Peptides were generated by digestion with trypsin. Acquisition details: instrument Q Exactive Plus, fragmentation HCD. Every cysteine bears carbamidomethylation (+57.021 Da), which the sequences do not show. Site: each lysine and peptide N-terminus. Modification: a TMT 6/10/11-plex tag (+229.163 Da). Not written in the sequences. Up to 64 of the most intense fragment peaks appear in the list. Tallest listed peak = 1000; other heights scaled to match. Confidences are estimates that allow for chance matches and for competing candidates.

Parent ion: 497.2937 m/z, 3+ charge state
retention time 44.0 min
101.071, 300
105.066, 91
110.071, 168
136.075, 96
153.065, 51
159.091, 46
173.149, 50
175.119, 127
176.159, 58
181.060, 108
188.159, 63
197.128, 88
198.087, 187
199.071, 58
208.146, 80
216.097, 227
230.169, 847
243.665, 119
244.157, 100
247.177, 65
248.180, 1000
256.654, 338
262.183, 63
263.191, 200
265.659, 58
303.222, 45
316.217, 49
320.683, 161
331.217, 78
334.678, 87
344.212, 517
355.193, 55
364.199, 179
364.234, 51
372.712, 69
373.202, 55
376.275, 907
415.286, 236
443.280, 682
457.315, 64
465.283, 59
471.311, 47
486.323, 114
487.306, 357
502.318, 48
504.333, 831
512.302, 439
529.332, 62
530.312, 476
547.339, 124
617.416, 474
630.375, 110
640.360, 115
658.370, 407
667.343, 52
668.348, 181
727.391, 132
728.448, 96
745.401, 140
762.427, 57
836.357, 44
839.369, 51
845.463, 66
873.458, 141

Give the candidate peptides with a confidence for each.
NVSQSQLQK
Assignment confidence: 0.99

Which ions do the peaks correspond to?
101.07 imm Q
198.09 int. SQ-H2O
216.10 int. SQ
230.17 whole tag
244.16 y2-NH3++
316.22 a1
344.21 b1
376.28 y1
415.29 a2
443.28 b2
486.32 y2-H2O
487.31 y2-NH3
502.32 a3
504.33 y2
512.30 b3-H2O
530.31 b3
617.42 y3
630.38 a4
640.36 b4-H2O
658.37 b4
727.39 b5-H2O
728.45 y4-NH3
745.40 b5
845.46 a6
873.46 b6

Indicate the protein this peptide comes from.
Poly(A) RNA polymerase, mitochondrial (Mtpap, Q9D0D3), residues 492 to 500.